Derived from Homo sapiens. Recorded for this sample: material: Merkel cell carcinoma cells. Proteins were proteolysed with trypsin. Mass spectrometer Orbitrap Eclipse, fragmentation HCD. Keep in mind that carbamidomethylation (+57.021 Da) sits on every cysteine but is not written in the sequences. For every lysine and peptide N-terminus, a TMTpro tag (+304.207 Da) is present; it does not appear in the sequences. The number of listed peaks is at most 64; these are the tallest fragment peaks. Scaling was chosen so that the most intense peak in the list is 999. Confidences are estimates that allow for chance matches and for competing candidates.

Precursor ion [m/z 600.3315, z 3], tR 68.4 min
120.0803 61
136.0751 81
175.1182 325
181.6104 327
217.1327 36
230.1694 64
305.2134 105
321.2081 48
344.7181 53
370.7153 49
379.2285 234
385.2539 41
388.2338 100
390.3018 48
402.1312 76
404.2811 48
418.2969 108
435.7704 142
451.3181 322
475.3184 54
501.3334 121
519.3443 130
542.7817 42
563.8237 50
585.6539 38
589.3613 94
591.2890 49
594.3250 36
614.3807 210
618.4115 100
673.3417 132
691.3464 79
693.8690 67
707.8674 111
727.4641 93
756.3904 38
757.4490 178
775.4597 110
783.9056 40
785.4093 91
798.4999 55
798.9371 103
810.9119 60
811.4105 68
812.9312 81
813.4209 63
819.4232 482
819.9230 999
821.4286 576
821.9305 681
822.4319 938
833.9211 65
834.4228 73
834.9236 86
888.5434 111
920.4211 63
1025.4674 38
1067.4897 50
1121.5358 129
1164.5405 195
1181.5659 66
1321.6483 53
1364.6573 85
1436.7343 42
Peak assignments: 175.12 = y1, 385.25 = y3, 673.34 = y5, 1181.57 = y9, 591.29 = y9++, 691.35 = y11++, 418.30 = b1, 519.34 = b2, 618.41 = b3, 920.42 = y7-NH3, 1067.49 = y8-NH3, 1164.54 = y9-NH3, 1364.66 = y11-NH3, 501.33 = b2-H2O, 390.30 = a1, 594.33 = precursor-H2O+++, 120.08 = immonium F, 305.21 = intact tag
Top candidate: ITVPFLEQCPIR plus a sodium ion in place of a proton (+21.982 Da), site not determined, probability 90%
Source protein: Prolyl endopeptidase (PREP, P48147)
Protein positions: 49-60